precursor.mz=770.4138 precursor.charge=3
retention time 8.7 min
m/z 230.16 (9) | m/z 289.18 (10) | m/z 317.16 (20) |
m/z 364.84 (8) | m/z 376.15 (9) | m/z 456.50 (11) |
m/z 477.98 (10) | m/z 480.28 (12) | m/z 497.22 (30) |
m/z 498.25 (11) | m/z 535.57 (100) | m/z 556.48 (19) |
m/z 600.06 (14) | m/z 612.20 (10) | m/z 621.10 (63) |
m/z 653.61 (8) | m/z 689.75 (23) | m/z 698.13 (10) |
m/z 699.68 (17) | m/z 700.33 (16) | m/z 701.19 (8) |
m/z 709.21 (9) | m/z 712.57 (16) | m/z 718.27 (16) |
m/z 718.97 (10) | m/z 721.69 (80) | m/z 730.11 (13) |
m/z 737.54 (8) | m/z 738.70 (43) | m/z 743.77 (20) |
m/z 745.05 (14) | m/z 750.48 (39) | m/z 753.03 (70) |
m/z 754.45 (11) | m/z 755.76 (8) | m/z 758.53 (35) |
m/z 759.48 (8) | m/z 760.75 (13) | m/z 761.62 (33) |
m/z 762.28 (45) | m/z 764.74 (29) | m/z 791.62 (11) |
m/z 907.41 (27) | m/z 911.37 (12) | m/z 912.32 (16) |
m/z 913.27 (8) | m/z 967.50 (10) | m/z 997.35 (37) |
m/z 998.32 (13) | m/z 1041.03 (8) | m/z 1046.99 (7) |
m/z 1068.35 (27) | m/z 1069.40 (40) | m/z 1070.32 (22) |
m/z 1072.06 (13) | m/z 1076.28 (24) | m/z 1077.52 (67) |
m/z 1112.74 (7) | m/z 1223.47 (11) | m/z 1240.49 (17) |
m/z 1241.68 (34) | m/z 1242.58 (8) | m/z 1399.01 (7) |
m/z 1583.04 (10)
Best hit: [+229.1629]-SPGTRPEDEAEGK[+229.1629]PPQR
Certainty: very strong
Share of listed intensity explained: 38%
Backbone bonds with an ion: 8 of 16
Source protein: Sodium- and chloride-dependent taurine transporter (SLC6A6, P31641)
Position in protein: 25-41
Protein's organism: Homo sapiens
Order not shown by the fragments: P2-R5, P6-E7, A10-E11, G12-K13, P14-Q16
Ion assignments:
* 289.18 = a1
* 317.16 = b1
* 364.84 = b5++
* 456.50 = y6++
* 477.98 = b7++
* 497.22 = y4
* 498.25 = y4 isotope
* 535.57 = b8++
* 556.48 = y8++
* 600.06 = b9++
* 621.10 = y9++
* 699.68 = b11++
* 712.57 = b16+++
* 791.62 = y12++
* 907.41 = b13++
* 911.37 = y6
* 997.35 = y16++
* 1068.35 = b16++
* 1069.40 = b8
* 1070.32 = b8 isotope
* 1240.49 = y9

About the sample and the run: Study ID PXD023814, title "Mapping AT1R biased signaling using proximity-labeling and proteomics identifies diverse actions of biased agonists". The specimen is from Homo sapiens. Conditions of this sample: material: cells (streptavidin-enriched proximity-labeled proteins); genotype: doxycycline-inducible AT1R-APEX overexpression; extract: biotin-streptavidin enrichment; method: TMT multiplexed labeling, Orbitrap. Cleaved with trypsin. The fragments were produced by CID. Expect fragment mass errors of up to 0.5 m/z.